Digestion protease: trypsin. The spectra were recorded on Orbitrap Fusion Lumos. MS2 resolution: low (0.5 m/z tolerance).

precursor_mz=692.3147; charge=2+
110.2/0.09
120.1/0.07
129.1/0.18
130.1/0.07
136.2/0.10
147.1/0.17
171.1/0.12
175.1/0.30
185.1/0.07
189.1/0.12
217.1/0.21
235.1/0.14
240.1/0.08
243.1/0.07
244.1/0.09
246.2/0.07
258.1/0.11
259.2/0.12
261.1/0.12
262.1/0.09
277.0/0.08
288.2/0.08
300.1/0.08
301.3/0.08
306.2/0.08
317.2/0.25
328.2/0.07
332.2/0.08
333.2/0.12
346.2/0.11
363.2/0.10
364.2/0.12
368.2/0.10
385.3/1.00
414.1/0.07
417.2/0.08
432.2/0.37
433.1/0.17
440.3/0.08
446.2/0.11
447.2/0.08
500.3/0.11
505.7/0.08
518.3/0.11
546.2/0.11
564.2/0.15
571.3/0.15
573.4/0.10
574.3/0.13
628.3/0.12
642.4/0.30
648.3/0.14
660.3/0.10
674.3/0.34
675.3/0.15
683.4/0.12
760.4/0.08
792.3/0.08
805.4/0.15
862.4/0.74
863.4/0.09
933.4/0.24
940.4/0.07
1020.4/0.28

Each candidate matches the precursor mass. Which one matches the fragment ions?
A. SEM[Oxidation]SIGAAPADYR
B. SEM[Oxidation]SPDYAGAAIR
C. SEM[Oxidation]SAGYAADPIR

C, i.e. SEM[Oxidation]SAGYAADPIR.

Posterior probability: 99%
Fragment assignments: y3+ (385.3); y8+ (862.4); y8++ (432.2); y1+ (175.1); y6+ (642.4); y10+ (1020.4); y9+ (933.4); b2+ (217.1); y5+ (571.3); y7+ (805.4); b3+ (364.2); p-H2O++ (683.4); a2+ (189.1); y4+ (500.3); b3-H2O+ (346.2); y3-NH3+ (368.2); immonium Y (136.2); y8+ 13C (863.4); y2+ (288.2)